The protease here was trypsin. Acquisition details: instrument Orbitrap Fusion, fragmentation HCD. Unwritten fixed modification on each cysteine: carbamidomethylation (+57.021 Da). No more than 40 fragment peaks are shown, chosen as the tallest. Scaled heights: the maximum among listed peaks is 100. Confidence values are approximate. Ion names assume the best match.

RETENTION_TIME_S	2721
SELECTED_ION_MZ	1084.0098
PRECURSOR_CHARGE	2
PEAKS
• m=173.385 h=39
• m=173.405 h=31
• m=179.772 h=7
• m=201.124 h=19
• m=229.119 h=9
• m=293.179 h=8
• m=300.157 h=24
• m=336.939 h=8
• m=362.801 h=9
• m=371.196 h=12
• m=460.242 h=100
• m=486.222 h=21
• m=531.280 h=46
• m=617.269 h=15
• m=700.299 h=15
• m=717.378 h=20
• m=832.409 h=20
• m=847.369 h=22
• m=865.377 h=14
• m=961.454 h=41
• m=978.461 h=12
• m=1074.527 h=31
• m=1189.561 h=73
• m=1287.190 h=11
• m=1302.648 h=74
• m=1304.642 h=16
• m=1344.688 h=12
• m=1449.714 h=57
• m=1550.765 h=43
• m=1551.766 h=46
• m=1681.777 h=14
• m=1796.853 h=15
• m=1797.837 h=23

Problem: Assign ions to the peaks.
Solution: 460.242 is y4, 531.280 is y5, 717.378 is y7, 832.409 is y8, 961.454 is y9, 1074.527 is y10, 1189.561 is y11, 1302.648 is y12, 1449.714 is y13, 1550.765 is y14, 1796.853 is y16, 229.119 is b2, 300.157 is b3, 371.196 is b4, 486.222 is b5, 617.269 is b6, 865.377 is b8, 978.461 is b9, 700.299 is b7-18, 847.369 is b8-18, 201.124 is a2, 1551.766 is y14 13C

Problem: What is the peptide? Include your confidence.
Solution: DIAADMTFLDLEDSVAPSEK
How sure: 99%

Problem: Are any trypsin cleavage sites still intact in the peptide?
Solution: It has none.

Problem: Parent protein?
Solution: Malyl-CoA lyase (mcl1, A0A0D8FWP4), residues 29 to 48.

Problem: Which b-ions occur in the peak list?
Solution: b2, b3, b4, b5, b6, b8 and b9.